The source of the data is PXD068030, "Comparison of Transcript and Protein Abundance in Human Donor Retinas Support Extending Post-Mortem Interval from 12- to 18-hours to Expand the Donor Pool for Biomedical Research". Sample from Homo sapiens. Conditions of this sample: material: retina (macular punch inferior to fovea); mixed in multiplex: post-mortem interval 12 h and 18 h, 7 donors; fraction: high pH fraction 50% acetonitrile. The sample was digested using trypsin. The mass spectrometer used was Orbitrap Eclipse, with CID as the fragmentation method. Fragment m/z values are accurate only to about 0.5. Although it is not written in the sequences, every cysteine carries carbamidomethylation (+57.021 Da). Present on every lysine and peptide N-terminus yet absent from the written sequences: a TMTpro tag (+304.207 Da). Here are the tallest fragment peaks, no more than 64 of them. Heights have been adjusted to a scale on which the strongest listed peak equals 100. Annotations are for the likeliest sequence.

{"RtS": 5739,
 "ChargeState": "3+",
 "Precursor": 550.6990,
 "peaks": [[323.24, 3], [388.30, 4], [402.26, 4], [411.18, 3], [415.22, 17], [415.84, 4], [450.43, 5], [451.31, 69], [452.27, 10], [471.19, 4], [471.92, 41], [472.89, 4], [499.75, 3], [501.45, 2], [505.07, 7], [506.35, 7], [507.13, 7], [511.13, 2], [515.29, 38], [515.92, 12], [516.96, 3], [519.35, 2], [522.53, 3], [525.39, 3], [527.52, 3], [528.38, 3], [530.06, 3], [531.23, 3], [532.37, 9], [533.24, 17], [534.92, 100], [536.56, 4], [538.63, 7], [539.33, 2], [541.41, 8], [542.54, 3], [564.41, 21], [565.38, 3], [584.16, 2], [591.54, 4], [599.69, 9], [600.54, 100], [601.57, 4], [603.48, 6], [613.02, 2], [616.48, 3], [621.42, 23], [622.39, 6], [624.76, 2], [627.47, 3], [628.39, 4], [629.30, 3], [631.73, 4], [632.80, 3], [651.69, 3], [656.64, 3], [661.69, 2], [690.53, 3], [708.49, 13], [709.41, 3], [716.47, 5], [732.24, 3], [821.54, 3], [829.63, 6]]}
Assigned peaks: 451.31 [y1], 564.41 [y2], 621.42 [y3], 708.49 [y4], 821.54 [y5], 616.48 [y9++], 532.37 [b3], 716.47 [b5], 829.63 [b6], 415.22 [b6++], 471.92 [b7++], 515.29 [b8++], 600.54 [b10++], 534.92 [b9-H2O++], 452.27 [y1 13C], 565.38 [y2 13C], 622.39 [y3 13C], 709.41 [y4 13C]
Best match: GGIALILSGLK [almost certain]
Modifications: only the fixed ones; Chemical formula: C64[13C]14H138N14[15N]4O19; Precursor error: +0.9 ppm; Bonds covered: 8 of 10; Source protein: Tripeptidyl-peptidase 2 (TPP2, P29144); Protein positions: 457-467; Organism: Homo sapiens; Measured neutral mass: 1649.075 Da; Peptide ends: one end was not made by the enzyme; Order not fixed by the main ion series: G1-G2, A4-L5